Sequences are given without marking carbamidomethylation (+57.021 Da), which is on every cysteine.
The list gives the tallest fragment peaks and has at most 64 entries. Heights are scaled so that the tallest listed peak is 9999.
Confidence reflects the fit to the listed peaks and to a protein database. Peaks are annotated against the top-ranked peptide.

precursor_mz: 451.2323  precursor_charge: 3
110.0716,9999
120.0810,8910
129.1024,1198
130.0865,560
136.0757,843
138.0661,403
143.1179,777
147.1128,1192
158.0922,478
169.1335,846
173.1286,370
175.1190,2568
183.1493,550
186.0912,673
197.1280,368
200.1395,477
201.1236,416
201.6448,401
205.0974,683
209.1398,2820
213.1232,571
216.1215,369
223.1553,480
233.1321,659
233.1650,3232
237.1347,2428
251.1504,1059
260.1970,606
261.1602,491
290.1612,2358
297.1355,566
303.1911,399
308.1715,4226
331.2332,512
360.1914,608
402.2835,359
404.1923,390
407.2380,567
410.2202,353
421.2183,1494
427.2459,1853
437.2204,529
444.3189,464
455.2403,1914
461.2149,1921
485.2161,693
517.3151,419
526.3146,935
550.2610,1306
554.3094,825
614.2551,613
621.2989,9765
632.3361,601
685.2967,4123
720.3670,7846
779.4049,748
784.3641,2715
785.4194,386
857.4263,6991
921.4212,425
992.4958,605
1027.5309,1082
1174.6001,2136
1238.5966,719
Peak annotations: 110.0716 -> Imm-H; 120.0810 -> Imm-F; 136.0757 -> Imm-Y; 158.0922 -> y1-NH3; 175.1190 -> y1; 233.1650 -> a2; 261.1602 -> b2; 308.1715 -> GLH internal; 407.2380 -> GLHV internal; 421.2183 -> y3-CH4SO; 455.2403 -> FGLH internal; 461.2149 -> y7^2; 485.2161 -> y3; 550.2610 -> y4-CH4SO; 614.2551 -> y4; 621.2989 -> y5-CH4SO; 685.2967 -> y5; 720.3670 -> y6-CH4SO; 784.3641 -> y6; 857.4263 -> y7-CH4SO; 921.4212 -> y7; 1027.5309 -> y9-CH4SO; 1174.6001 -> y10-CH4SO; 1238.5966 -> y10
Proposed peptide: IFGLHVAEYM(+15.99)R (confident)
Formula: C62H94N16O16S | Share of listed intensity explained: 71% | Observed mass: 1350.675 Da | Cleavage: one end was not made by the enzyme | Order not fixed by the main ion series: G3-L4, Y9-M10

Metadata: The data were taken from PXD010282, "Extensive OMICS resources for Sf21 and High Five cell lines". The study's record names Spodoptera frugiperda and Trichoplusia ni. Protease used: trypsin. Peaks come from MaxQuant's processed lists, in which most multiply charged fragments are given as 1+.